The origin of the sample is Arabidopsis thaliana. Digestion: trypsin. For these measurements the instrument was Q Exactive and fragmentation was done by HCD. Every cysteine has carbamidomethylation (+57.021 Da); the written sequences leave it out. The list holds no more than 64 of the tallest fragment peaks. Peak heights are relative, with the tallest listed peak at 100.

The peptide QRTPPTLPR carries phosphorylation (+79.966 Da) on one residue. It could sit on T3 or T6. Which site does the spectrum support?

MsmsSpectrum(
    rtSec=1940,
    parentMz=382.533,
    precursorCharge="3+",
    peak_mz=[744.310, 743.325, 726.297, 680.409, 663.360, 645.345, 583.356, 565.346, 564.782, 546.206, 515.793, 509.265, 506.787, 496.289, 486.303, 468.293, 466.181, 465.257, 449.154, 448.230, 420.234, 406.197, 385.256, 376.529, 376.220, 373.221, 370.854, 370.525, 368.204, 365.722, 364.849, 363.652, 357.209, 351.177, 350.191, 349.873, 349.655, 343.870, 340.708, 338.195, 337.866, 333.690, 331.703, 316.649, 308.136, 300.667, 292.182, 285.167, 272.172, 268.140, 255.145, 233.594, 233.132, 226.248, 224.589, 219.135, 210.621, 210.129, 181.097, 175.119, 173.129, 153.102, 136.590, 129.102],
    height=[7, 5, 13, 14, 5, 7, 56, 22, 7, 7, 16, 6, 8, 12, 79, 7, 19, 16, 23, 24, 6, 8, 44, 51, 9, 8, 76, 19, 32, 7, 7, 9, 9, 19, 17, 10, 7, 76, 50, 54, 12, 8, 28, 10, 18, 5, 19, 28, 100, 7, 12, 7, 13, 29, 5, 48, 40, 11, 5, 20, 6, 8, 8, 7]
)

y6 2+ at 340.708, y4 at 486.303 and y5 at 583.356 will fit T3 but will not fit T6. It is on T3, making the peptide QRT[+79.9663]PPTLPR.

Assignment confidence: high
Ion assignments: 272.172 -> y2; 486.303 -> y4; 583.356 -> y5; 376.529 -> prec-H2O 3+; 340.708 -> y6 2+; 385.256 -> y3; 368.204 -> b3-H3PO4; 285.167 -> b2; 331.703 -> y6-H2O 2+; 449.154 -> b3-NH3; 565.346 -> y5-H2O; 175.119 -> y1; 292.182 -> y5 2+; 466.181 -> b3; 465.257 -> b4-H3PO4; 680.409 -> y6; 233.132 -> b4-H3PO4 2+; 255.145 -> y2-NH3; 349.873 -> prec-H3PO4 3+; 136.590 -> y2 2+; 233.594 -> b3 2+; 744.310 -> b6-NH3; 268.140 -> b2-NH3; 468.293 -> y4-H2O; 546.206 -> b4-NH3; 509.265 -> y8 2+; 224.589 -> b3-H2O 2+; 663.360 -> b6-H3PO4; 743.325 -> b6-H2O